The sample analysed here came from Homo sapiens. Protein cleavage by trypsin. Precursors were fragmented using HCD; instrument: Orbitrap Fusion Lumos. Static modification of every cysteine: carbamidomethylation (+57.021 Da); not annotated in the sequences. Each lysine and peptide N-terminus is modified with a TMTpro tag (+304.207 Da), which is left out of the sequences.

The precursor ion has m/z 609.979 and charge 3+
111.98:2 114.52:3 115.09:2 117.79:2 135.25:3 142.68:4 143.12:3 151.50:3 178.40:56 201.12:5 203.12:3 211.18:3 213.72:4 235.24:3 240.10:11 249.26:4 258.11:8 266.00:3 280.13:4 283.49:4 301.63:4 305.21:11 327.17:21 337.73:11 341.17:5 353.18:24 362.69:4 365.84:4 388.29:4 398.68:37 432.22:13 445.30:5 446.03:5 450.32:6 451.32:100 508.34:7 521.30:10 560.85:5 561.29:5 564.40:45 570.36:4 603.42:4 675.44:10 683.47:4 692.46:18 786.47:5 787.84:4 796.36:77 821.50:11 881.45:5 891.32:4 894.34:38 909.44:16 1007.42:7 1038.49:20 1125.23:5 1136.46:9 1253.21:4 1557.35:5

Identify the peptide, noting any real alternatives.
FS[Phospho]CDIEQLK
Confidence in the match: 0.99

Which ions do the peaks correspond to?
451.32 = y1, 564.40 = y2, 692.46 = y3, 821.50 = y4, 894.34 = b4, 1007.42 = b5, 1136.46 = b6, 675.44 = y3-NH3, 521.30 = b2-H3PO4, 796.36 = b4-H3PO4, 909.44 = b5-H3PO4, 1038.49 = b6-H3PO4, 240.10 = int EQ-H2O, 258.11 = int EQ, 305.21 = intact tag

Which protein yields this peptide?
SPATS2-like protein (SPATS2L, Q9NUQ6), residues 337 to 345.

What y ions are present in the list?
y1, y2, y3 and y4.